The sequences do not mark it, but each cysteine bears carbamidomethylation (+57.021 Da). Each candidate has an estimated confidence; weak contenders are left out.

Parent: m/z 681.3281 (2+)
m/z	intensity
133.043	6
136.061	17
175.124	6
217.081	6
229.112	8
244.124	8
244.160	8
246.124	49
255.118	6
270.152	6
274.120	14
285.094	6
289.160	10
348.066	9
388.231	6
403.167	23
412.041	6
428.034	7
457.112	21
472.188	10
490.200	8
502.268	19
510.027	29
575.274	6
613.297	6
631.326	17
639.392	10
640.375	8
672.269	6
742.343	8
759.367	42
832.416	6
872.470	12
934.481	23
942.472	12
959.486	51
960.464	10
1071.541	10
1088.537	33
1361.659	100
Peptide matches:
1) CLESLQENVNR - high
Modified residues: only the fixed ones; Molecular formula: C54H92N18O21S; Calculated monoisotopic mass: 1360.6405 Da; Intensity explained: 67%; Residues whose order the peaks leave open: C1-L2, N10-R11
Peaks accounted for:
289.160,y2
388.231,y3
502.268,y4
631.326,y5
759.367,y6
872.470,y7
959.486,y8
1088.537,y9
274.120,b2
403.167,b3
490.200,b4
613.297,y5-H2O
742.343,y6-NH3
942.472,y8-NH3
472.188,b4-H2O
133.043,a1
246.124,a2
1361.659,parent
217.081,ES internal

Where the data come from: Experimental condition: organism: Physcomitrella patens. The protein sample was treated with trypsin for digestion. Mass spectrometer used: TripleTOF 5600.